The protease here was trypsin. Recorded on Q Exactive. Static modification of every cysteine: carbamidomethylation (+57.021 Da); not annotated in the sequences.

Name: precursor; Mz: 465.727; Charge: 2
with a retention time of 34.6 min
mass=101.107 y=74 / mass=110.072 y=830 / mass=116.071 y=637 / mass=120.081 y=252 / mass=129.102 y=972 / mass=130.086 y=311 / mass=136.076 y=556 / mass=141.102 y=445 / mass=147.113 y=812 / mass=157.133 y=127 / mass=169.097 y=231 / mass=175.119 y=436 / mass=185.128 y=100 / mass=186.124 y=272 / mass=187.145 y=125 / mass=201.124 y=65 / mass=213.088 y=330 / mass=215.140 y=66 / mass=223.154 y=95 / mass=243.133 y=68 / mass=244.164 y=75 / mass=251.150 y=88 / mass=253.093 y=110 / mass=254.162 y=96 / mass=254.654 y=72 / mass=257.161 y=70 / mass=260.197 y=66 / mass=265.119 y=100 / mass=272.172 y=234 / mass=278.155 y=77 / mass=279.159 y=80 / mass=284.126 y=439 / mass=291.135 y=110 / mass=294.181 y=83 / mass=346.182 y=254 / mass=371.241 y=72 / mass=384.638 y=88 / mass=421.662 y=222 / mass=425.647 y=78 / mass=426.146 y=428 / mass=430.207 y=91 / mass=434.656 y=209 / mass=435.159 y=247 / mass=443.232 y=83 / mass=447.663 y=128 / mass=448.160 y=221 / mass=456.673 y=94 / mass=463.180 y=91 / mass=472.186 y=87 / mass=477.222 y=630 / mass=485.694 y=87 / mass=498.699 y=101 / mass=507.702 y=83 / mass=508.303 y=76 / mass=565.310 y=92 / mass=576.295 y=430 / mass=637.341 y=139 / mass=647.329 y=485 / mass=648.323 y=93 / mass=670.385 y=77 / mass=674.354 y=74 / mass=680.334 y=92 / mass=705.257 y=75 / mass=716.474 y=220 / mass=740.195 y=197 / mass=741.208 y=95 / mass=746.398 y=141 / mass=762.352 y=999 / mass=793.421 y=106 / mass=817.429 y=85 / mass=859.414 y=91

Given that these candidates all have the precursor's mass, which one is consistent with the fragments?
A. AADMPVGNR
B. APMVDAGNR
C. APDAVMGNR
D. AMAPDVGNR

C - APDAVMGNR. Ion types: b and y; matched: 4 for A, 6 for B, 10 for C and 4 for D.

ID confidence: 99%
Ions assigned: a2 at 141.102 | b2 at 169.097 | y1 at 175.119 | b3 at 284.126 | y3 at 346.182 | y8^2 at 430.207 | y4 at 477.222 | y5 at 576.295 | y6 at 647.329 | y7 at 762.352 | y8 at 859.414